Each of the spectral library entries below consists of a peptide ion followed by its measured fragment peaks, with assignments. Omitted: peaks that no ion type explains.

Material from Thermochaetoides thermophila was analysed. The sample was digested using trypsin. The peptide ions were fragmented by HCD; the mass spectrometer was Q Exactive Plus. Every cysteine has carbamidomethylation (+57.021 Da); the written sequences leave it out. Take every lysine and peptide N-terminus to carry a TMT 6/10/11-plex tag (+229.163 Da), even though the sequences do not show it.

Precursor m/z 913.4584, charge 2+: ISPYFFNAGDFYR
120.080 / 20 = imm(F),
136.075 / 12 = imm(Y),
158.092 / 6 = y1-NH3,
175.119 / 30 = y1,
230.170 / 100 = intact tag,
315.258 / 53 = a1,
321.155 / 13 = y2-NH3,
338.182 / 5 = y2,
343.253 / 66 = b1,
402.290 / 12 = a2,
412.275 / 4 = b2-H2O,
430.285 / 62 = b2,
468.223 / 6 = y3-NH3,
485.249 / 79 = y3,
657.298 / 6 = y5,
662.407 / 9 = a4,
690.401 / 24 = b4,
728.335 / 9 = y6,
809.476 / 12 = a5,
825.353 / 6 = y7-NH3,
837.470 / 34 = b5,
842.378 / 12 = y7,
904.453 / 8 = precursor-H2O²⁺,
904.950 / 13 = precursor-NH3²⁺,
956.542 / 4 = a6,
984.533 / 15 = b6,
989.446 / 20 = y8,
1098.581 / 11 = b7,
1136.514 / 15 = y9,
1169.620 / 6 = b8,
1299.574 / 8 = y10,
1341.665 / 23 = b10,
1396.630 / 53 = y11,
1483.661 / 45 = y12
Chance of being right: 99%

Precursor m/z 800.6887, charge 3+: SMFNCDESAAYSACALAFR
102.055 / 5 = imm(E),
120.080 / 13 = imm(F),
133.043 / 10 = imm(C(cam)),
136.075 / 34 = imm(Y),
159.076 / 6 = SA internal,
175.118 / 22 = y1,
230.169 / 15 = intact tag,
245.076 / 10 = DE internal,
251.102 / 5 = YS internal,
276.064 / 12 = CD internal,
322.186 / 11 = y2,
390.107 / 5 = NCD internal,
393.223 / 20 = y3,
405.105 / 7 = CDE internal,
448.241 / 33 = b2,
506.307 / 13 = y4,
577.344 / 16 = y5,
595.310 / 53 = b3,
681.354 / 5 = a4,
709.352 / 60 = b4,
737.375 / 38 = y6,
808.411 / 46 = y7,
841.388 / 9 = a5,
869.383 / 37 = b5,
895.443 / 100 = y8,
967.389 / 5 = b6-NH3,
984.409 / 45 = b6,
1058.506 / 80 = y9,
1113.450 / 21 = b7,
1129.542 / 57 = y10,
1182.469 / 16 = b8-H2O,
1200.581 / 14 = y11,
1271.521 / 18 = b9,
1287.611 / 16 = y12,
1342.556 / 17 = b10
Chance of being right: 99%